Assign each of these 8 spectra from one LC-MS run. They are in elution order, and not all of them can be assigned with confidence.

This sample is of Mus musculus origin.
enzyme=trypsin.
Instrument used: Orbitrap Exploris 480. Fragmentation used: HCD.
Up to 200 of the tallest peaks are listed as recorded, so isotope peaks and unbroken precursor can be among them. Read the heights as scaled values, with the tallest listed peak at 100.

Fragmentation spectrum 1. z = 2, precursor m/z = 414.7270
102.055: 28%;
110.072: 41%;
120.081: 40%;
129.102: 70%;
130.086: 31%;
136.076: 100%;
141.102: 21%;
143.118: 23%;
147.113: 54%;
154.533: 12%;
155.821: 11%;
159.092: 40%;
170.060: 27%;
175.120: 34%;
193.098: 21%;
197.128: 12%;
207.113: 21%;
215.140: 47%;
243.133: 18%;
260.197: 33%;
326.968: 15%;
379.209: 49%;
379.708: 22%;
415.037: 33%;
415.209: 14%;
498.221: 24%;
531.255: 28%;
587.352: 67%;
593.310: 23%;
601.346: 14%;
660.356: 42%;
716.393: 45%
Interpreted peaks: -
Ranked matches: unknown

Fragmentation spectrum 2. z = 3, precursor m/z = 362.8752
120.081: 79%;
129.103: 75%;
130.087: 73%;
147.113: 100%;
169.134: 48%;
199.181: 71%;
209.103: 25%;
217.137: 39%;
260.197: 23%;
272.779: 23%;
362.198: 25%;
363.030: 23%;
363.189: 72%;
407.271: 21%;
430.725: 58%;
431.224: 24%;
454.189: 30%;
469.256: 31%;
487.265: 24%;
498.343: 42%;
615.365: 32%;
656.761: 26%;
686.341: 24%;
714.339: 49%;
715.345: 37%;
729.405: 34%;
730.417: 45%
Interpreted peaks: 147.113 y1, 260.197 y2, 407.271 y3, 615.365 y5, 729.405 y6, 430.725 y7++, 487.265 y8++, 129.103 y1-H2O, 130.087 y1-NH3, 199.181 a2, 209.103 internal-HA, 454.189 internal-MNHA, 469.256 internal-HAFI, 120.081 F immonium, 431.224 y7++ isotope
Ranked matches:
1) LLMNHAFIK, probability 0.98
Intensity explained: 61%; From protein: Dual specificity mitogen-activated protein kinase kinase 2 (Map2k2, Q63932); Protein positions: 363-371

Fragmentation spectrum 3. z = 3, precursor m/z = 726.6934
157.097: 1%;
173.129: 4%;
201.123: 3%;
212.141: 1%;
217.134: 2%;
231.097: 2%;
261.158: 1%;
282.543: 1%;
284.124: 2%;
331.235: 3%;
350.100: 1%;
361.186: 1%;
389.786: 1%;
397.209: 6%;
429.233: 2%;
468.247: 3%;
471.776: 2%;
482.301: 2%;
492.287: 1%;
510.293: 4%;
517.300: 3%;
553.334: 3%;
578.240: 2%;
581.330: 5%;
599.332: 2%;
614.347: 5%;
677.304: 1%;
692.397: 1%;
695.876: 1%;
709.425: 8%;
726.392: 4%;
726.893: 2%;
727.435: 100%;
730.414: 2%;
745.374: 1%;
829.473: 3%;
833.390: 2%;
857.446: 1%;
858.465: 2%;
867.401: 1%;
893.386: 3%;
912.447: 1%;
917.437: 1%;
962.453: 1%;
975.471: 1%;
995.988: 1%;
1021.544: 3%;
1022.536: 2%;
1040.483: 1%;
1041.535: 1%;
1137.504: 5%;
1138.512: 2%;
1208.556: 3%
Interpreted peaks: 261.158 y3, 578.240 y6, 677.304 y7, 893.386 y9, 1137.504 y11, 1208.556 y12, 857.446 b7, 429.233 b7++, 212.141 b2-H2O, 1138.512 y11 isotope
Ranked matches:
1) TKEIFTHLAPFSEVSDDGGK, probability 0.90
Intensity explained: 10%; From protein: DENN domain-containing protein 10 (Dennd10, Q9D8N2); Protein positions: 305-324

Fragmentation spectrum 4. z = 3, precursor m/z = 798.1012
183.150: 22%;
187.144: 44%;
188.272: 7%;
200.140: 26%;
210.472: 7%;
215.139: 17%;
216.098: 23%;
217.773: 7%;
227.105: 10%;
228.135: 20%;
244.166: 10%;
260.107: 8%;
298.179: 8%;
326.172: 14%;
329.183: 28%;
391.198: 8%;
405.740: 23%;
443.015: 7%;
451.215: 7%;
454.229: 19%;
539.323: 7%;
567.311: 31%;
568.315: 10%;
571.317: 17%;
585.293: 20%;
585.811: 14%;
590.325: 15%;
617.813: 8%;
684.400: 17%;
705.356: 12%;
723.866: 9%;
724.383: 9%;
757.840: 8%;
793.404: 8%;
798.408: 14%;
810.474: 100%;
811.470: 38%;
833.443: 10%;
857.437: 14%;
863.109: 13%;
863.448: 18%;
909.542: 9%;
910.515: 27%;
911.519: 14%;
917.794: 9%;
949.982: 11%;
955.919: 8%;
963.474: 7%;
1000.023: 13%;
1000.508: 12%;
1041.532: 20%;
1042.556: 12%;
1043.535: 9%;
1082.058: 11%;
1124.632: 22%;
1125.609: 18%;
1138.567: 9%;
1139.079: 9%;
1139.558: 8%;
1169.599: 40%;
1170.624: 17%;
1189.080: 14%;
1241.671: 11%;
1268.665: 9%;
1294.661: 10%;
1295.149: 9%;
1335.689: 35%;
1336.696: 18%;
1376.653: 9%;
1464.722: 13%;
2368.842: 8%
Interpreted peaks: 244.166 y2, 810.474 y7, 405.740 y7++, 909.542 y8, 1124.632 y10, 571.317 b5, 684.400 b6, 1041.532 b9, 1169.599 b10, 1268.665 b11, 326.172 internal-VPE, 454.229 internal-QVPE, 567.311 internal-PEVQL, 568.315 internal-PEVQL isotope, 811.470 y7 isotope
Ranked matches:
1) VSDIRLPEMQVSQVPEVQLPK, probability 0.90
Intensity explained: 34%; From protein: Periaxin (Prx, O55103); Protein positions: 702-722

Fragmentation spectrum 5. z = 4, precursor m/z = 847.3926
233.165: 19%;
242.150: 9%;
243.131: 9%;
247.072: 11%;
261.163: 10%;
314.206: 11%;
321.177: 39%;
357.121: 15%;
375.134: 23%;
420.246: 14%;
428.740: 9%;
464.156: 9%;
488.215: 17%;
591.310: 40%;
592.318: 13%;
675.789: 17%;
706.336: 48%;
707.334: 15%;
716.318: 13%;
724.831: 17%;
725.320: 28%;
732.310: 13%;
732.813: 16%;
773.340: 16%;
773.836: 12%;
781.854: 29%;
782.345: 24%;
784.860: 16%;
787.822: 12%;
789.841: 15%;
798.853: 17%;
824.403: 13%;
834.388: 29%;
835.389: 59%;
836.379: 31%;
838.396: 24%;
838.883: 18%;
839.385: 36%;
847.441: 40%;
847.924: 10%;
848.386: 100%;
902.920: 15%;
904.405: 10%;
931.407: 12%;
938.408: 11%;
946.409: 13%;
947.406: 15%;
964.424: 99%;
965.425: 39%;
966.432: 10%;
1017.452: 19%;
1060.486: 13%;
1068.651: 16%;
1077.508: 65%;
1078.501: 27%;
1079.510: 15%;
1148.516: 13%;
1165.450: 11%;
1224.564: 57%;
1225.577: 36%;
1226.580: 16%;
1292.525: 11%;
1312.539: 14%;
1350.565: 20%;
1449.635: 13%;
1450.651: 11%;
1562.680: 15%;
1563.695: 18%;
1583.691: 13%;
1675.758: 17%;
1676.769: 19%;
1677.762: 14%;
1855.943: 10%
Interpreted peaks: 321.177 y3, 420.246 y4, 706.336 y7, 835.389 y8, 964.424 y9, 1077.508 y10, 1224.564 y11, 314.206 b3, 591.310 b5, 1148.516 b10, 724.831 b13++, 1562.680 b14, 781.854 b14++, 1675.758 b15, 838.396 b15++, 946.409 y9-H2O, 947.406 y9-NH3, 1060.486 y10-NH3, 716.318 b13-NH3++, 773.340 b14-NH3++, 233.165 internal-IF-CO, 242.150 internal-LQ, 261.163 internal-IF, 375.134 internal-QMD, 488.215 internal-LQMD, 592.318 b5 isotope, 707.334 y7 isotope, 773.836 b14-NH3++ isotope, 965.425 y9 isotope, 966.432 y9 2nd isotope, 1225.577 y11 isotope, 1226.580 y11 2nd isotope, 1563.695 b14 isotope, 1676.769 b15 isotope, 1677.762 b15 2nd isotope
Ranked matches:
1) VITNYFSAHDNDANLQMDIFLEEDGNVSSK, probability 0.90
Intensity explained: 55%; From protein: Coagulation factor XIII A chain (F13a1, Q8BH61); Protein positions: 335-364

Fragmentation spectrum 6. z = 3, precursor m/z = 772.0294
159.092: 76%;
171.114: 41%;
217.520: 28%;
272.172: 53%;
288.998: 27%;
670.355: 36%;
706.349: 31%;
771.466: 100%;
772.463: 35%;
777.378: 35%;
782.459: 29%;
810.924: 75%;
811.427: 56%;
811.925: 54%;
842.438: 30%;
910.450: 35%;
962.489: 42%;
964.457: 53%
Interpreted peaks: 272.172 y2, 842.438 y7, 777.378 y14++, 964.457 b17++, 171.114 internal-GI, 159.092 W immonium
Ranked matches:
1) DRGWVM[Oxidation]GIHTTSDQGNRDPR, probability 0.60

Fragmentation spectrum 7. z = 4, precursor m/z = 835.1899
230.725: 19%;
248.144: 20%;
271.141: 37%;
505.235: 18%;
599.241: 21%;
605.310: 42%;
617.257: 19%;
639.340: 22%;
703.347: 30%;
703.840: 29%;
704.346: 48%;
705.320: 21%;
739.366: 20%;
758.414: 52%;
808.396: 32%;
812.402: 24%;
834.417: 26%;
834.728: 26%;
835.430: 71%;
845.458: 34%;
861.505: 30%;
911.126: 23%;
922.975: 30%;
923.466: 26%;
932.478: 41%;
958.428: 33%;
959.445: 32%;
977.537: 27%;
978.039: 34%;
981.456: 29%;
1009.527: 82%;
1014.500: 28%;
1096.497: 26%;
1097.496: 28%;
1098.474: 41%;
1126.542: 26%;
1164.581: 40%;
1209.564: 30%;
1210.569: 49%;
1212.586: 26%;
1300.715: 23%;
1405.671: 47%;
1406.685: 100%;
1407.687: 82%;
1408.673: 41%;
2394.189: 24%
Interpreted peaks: -
Ranked matches: unknown

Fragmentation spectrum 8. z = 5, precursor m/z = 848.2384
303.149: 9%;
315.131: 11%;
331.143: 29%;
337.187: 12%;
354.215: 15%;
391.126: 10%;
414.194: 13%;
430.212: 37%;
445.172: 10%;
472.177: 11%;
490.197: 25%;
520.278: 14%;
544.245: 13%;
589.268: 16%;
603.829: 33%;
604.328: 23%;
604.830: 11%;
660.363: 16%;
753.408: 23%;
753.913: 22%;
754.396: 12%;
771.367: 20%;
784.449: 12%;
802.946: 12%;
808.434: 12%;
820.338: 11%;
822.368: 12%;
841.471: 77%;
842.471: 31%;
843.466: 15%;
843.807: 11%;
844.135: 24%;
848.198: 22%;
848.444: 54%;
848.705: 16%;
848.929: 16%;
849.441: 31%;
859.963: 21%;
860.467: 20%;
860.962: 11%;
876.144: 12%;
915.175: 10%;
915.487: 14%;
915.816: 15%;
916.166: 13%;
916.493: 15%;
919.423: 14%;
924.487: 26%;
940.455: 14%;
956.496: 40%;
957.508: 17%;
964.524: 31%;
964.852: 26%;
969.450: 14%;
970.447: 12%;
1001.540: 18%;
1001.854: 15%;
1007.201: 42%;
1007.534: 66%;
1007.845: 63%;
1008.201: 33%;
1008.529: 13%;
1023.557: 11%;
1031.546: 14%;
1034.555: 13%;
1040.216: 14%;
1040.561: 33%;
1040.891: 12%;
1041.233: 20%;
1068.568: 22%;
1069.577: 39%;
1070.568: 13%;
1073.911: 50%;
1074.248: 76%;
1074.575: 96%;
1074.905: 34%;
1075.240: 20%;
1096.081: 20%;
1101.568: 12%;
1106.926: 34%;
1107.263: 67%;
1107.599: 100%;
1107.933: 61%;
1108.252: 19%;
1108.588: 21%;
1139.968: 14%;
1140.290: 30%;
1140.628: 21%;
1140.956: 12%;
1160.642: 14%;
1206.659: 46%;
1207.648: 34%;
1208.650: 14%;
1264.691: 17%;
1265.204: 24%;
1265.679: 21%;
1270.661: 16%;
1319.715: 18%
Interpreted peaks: 784.449 y7, 841.471 y8, 956.496 y9, 1069.577 y10, 1206.659 y11, 603.829 y11++, 1319.715 y12, 660.363 y12++, 753.408 y13++, 802.946 y14++, 859.963 y15++, 1264.691 y22++, 915.175 y24+++, 1007.201 y26+++, 1040.216 y27+++, 1073.911 y28+++, 1106.926 y29+++, 1139.968 y30+++, 331.143 b4, 430.212 b5, 820.338 b9, 915.487 y16-NH3++, 1207.648 y21-NH3++, 303.149 a4, 391.126 internal-GSDM, 604.328 y11++ isotope, 604.830 y11++ 2nd isotope, 753.913 y13++ isotope, 842.471 y8 isotope, 860.467 y15++ isotope, 860.962 y15++ 2nd isotope, 957.508 y9 isotope, 1007.534 y26+++ isotope, 1074.248 y28+++ isotope, 1074.575 y28+++ 2nd isotope, 1074.905 y28+++ 3rd isotope, 1107.263 y29+++ isotope, 1107.599 y29+++ 2nd isotope, 1107.933 y29+++ 3rd isotope
Ranked matches:
1) GAAMVGSDMVVTVEFTNPLKETLQNVWIHLDGPGVMRPK, probability 0.90
Intensity explained: 54%; From protein: Coagulation factor XIII A chain (F13a1, Q8BH61); Protein positions: 639-677